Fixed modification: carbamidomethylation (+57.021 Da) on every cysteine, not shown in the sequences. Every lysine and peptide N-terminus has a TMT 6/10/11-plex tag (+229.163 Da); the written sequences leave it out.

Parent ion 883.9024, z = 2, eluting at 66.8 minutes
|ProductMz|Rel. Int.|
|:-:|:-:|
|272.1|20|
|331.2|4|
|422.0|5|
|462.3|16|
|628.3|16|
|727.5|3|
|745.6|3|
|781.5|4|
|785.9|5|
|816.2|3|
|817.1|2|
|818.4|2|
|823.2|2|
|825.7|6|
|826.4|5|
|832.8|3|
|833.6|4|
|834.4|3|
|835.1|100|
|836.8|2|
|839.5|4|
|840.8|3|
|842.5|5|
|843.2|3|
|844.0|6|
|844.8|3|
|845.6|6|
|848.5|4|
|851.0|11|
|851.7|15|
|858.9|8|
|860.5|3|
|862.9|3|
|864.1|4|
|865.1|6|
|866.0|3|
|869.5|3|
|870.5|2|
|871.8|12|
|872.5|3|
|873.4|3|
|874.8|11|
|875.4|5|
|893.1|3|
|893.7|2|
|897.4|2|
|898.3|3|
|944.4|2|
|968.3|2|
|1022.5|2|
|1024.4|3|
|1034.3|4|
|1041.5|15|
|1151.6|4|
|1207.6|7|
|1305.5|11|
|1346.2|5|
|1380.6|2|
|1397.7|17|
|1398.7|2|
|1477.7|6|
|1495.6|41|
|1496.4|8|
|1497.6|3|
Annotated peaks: 272.1 y2, 331.2 b1, 462.3 b2, 628.3 b4-H3PO4, 835.1 precursor-H3PO4++, 874.8 precursor-H2O++, 944.4 y8, 1022.5 b7, 1024.4 y9-NH3, 1041.5 y9, 1151.6 b8, 1207.6 y11-H3PO4, 1305.5 y11, 1380.6 b10, 1397.7 b11-H3PO4, 1398.7 b11-H3PO4 isotope, 1477.7 b11-H2O, 1495.6 b11
Best hit: TMPS[Phospho]PQAETQDPR
Confidence: near certain
PTMs: phosphorylation on S4 | Precursor error: -0.4 ppm | Matched intensity: 59% | Bonds covered: 8 of 12 | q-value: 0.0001 | Source protein: DENN domain-containing protein 1A (Dennd1a, Q8K382) | Neutral mass: 1765.790 Da | Order not shown by the fragments: P3-S4, Q6-A7, T9-Q10, P12-R13

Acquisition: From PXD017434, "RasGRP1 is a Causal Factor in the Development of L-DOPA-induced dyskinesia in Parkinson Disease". The sample was sourced from Mus musculus. Conditions of this sample: material: striatum; treatment: L-DOPA; extract: phosphopeptide enrichment (Fe-NTA). Enzyme: trypsin. MS2 spectra: CID, acquired on Orbitrap Fusion. Low-resolution MS/MS; allow 0.5 m/z on fragment masses.